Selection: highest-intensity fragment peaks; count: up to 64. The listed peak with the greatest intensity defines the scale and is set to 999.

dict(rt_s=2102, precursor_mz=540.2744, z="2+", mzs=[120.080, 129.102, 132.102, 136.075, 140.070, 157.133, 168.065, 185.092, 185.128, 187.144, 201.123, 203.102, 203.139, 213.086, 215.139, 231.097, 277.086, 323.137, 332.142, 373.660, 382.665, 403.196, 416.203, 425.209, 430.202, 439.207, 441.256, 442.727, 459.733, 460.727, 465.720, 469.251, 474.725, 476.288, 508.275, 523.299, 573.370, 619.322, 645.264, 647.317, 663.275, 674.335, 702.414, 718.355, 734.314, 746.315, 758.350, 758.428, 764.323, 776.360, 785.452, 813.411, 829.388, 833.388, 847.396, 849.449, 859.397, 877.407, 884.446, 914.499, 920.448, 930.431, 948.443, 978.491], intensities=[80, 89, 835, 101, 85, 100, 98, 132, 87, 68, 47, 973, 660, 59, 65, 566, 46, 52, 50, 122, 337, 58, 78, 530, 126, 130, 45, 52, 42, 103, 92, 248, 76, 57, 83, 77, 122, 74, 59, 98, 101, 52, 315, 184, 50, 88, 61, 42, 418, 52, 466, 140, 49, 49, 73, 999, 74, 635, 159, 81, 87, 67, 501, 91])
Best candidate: TEM[Oxidation]ERTLAL (confidence 99%)
Mods: oxidation on M3 | Formula: C44H78N12O17S | Precursor error: +1.3 ppm | Source protein: Glucose-induced degradation protein 8 homolog (GID8, Q9NWU2) | Protein's organism: Homo sapiens | Precursor neutral mass: 1078.534 Da
Explained peaks:
  132.102 y1
  185.128 y2-H2O
  187.144 int TL-CO
  203.102 a2
  203.139 y2
  213.086 b2-H2O
  215.139 int TL
  231.097 b2
  277.086 int EM[Oxidation]
  323.137 b5-H2O++
  332.142 b5++
  373.660 b6-H2O++
  382.665 b6++
  430.202 b7-H2O++
  439.207 b7++
  465.720 b8-H2O++
  474.725 b8++
  508.275 parent-CH4SO++
  573.370 y5
  645.264 b5-H2O
  663.275 b5
  702.414 y6
  746.315 b6-H2O
  764.323 b6
  785.452 y7-CH4SO
  813.411 b7-CH4SO
  849.449 y7
  859.397 b7-H2O
  877.407 b7
  884.446 b8-CH4SO
  914.499 y8-CH4SO
  920.448 a8
  930.431 b8-H2O
  948.443 b8
  978.491 y8

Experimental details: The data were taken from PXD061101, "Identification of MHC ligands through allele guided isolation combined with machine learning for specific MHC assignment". The sample was prepared from Homo sapiens. The sample: strain: LP-1; material: cell line MHC class I immunopeptides; extract: 50% acetonitrile C18 elution. Proteolytic digestion was not part of the sample preparation. MS/MS on Q Exactive, fragmentation by HCD.